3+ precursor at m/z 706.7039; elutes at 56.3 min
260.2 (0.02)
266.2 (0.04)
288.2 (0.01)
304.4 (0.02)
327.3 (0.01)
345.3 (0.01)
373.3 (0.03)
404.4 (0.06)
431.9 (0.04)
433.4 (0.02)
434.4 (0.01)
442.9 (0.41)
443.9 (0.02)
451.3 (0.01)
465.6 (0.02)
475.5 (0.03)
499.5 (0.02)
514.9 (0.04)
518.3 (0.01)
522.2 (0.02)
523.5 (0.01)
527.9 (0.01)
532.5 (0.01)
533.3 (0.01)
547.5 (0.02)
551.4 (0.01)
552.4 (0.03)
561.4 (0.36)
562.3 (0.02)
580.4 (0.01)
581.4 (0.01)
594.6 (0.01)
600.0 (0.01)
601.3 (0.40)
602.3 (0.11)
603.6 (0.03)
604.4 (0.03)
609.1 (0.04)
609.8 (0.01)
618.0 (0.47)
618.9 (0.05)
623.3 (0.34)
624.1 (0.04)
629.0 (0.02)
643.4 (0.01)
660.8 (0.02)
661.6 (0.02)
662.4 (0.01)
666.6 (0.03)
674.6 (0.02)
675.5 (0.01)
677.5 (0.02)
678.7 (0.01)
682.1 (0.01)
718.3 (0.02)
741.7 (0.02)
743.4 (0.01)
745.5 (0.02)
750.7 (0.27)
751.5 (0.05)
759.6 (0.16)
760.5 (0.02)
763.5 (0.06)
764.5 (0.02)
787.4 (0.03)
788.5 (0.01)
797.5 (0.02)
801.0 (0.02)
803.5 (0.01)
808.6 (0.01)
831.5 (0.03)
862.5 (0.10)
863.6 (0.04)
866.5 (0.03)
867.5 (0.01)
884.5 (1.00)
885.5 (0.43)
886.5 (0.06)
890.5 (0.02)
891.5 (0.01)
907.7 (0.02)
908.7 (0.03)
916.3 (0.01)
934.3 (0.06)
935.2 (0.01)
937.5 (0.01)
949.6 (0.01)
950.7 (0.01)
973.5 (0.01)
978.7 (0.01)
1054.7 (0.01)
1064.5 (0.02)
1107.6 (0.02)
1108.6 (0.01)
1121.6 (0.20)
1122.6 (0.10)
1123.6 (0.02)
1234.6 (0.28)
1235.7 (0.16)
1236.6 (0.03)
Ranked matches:
1) (+304.21)-VNSSAVSDGLPSVPAEER - very strong
Modifications: an iTRAQ 8-plex tag on the N-terminus
Precursor error: -0.4 ppm
Share of listed intensity explained: 74%
Backbone bonds with an ion: 9 of 17
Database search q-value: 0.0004
Precursor neutral mass: 2117.090 Da
Order taken from the database: N2-A5, S7-D8, S12-V13, P14-E16, E17-R18
Peak annotations: 884.5 -> y_8+, 618.0 -> b_10++, 885.5 -> y_8+ 13C, 442.9 -> y_8++, 601.3 -> y_5+, 561.4 -> b_9++, 1234.6 -> b_10+, 750.7 -> b_13-H2O++, 1121.6 -> b_9+, 759.6 -> b_13++, 1235.7 -> b_10+ 13C, 602.3 -> y_5+ 13C, 1122.6 -> b_9+ 13C, 862.5 -> b_6+, 404.4 -> b_1+, 763.5 -> b_5+, 609.1 -> b_10-H2O++, 863.6 -> b_6+ 13C, 552.4 -> b_9-H2O++, 787.4 -> y_7+, 866.5 -> y_8-H2O+, 666.6 -> b_11++, 629.0 -> y_12++, 1064.5 -> b_8+, 304.4 -> y_2+, 764.5 -> b_5+ 13C, 788.5 -> y_7+ 13C, 867.5 -> y_8-H2O+ 13C

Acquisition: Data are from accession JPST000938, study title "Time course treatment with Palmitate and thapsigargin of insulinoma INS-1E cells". Sample organism: Rattus rattus. Sample details: material: INS-1E insulinoma cells; strain: INS-1E. The peptides result from digestion with trypsin. The measurements used LTQ Orbitrap Velos as the mass spectrometer and CID for fragmentation. Fragments were measured at unit resolution, so match them within 0.5 m/z.